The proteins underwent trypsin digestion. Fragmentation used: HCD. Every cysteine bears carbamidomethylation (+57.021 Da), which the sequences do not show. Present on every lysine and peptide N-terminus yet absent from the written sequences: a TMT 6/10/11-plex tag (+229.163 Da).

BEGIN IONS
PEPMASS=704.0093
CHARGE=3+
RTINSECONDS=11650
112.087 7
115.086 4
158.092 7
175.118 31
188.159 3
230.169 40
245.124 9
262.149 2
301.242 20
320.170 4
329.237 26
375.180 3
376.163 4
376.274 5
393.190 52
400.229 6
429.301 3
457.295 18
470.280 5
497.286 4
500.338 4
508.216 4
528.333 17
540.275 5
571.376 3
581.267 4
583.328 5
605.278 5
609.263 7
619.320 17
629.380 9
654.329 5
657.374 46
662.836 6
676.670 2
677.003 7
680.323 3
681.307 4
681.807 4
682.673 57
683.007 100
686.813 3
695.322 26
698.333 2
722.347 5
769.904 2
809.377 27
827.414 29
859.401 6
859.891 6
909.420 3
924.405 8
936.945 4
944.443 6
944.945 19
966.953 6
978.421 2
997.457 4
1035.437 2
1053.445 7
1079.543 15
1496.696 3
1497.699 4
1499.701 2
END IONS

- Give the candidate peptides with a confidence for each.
  VQAEPM[Oxidation]REDSITDMSR
Posterior probability: 0.99

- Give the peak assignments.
  m/z 175.118: y1+
m/z 262.149: y2+
m/z 393.190: y3+
m/z 508.216: y4+
m/z 609.263: y5+
m/z 722.347: y6+
m/z 809.377: y7+
m/z 924.405: y8+
m/z 1053.445: y9+
m/z 605.278: y10++
m/z 329.237: b1+
m/z 457.295: b2+
m/z 528.333: b3+
m/z 657.374: b4+
m/z 158.092: y1-NH3+
m/z 245.124: y2-NH3+
m/z 375.180: y3-H2O+
m/z 376.163: y3-NH3+
m/z 1035.437: y9-H2O+
m/z 301.242: a1+
m/z 429.301: a2+
m/z 500.338: a3+
m/z 629.380: a4+
m/z 682.673: prec-CH4SO+++
m/z 698.333: prec-NH3+++
m/z 112.087: immonium R-NH3
m/z 230.169: intact tag
m/z 683.007: prec-CH4SO+++ iso1

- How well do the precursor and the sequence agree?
  Calc. m/z 704.0084, error +1.3 ppm.

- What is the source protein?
  Calcium-dependent protein kinase (CHLRE_19g750597v5, A0A2K3CND8), residues 497 to 512.

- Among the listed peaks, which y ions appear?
  y1, y2, y3, y4, y5, y6, y7, y8, y9 and y10.